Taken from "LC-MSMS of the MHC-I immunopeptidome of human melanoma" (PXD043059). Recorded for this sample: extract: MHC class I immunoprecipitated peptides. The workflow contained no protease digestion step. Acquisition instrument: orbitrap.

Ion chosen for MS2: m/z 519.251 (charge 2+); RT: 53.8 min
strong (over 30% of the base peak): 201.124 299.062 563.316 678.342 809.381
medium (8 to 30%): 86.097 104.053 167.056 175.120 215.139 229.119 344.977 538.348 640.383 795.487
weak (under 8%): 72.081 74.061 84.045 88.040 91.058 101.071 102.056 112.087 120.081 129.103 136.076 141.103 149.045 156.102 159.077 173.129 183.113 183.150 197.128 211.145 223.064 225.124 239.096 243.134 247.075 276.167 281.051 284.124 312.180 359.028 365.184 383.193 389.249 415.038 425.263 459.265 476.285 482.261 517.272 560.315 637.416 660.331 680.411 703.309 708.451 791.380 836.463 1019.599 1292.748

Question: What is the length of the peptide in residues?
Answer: 9 residues.

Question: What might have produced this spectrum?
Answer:
* DIMDSSLTR | secure

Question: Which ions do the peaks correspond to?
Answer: 74.061: T immonium, 86.097: L/I immonium, 88.040: a1, 104.053: M immonium, 112.087: R-NH3 immonium, 175.120: y1, 197.128: LT-H2O internal, 201.124: a2, 215.139: LT internal, 229.119: b2, 247.075: MD internal, 276.167: y2, 389.249: y3, 476.285: y4, 563.316: y5, 660.331: y6-H2O, 678.342: y6, 791.380: y7-H2O, 809.381: y7

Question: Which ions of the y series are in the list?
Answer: y1, y2, y3, y4, y5, y6 and y7.

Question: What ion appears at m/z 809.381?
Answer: At m/z 809.381 the ion is y7, which denotes the last 7 residues (MDSSLTR), charge 1+.

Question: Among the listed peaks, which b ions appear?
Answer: b2.

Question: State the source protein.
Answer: Farnesyl pyrophosphate synthase (FDPS, P14324), residues 170 to 178.